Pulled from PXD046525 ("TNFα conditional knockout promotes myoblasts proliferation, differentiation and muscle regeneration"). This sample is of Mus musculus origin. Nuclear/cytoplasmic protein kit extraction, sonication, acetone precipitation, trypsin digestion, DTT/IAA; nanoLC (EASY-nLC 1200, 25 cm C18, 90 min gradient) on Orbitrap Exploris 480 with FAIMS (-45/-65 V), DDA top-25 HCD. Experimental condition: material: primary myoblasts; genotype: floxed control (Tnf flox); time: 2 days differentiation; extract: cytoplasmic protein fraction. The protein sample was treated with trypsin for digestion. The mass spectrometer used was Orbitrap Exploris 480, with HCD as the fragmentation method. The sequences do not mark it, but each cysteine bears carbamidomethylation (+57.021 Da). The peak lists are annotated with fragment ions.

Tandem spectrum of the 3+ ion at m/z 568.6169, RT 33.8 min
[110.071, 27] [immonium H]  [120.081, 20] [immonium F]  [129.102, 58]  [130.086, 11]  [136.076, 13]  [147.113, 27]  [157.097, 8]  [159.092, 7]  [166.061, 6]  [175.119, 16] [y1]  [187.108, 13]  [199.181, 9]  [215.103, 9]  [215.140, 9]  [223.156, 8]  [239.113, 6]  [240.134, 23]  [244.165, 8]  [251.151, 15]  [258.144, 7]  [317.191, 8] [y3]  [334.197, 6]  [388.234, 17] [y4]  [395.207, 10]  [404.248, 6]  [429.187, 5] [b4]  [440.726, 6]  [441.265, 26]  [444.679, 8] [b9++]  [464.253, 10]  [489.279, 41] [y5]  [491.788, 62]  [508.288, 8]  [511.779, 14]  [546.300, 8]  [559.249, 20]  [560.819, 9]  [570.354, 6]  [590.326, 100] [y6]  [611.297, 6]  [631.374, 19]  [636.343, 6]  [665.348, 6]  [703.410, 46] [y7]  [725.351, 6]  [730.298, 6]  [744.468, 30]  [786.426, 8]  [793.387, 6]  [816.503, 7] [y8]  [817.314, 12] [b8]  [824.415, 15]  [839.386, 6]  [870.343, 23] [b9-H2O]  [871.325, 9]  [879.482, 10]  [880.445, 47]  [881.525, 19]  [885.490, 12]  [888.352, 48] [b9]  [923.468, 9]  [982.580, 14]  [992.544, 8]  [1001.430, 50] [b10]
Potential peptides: {"GFHSGEDSALITTAAAR": 0.99}
Mods: none
Calculated mass: 1702.8275 Da
Error: +0.8 ppm
Intensity explained: 39%
Backbone bonds with an ion: 9 of 16
Source protein: Dystonin (Dst, Q91ZU6)
Taxon: Mus musculus
Precursor neutral mass: 1702.829 Da
Stretches of unproven order: G1-S4, G5-S8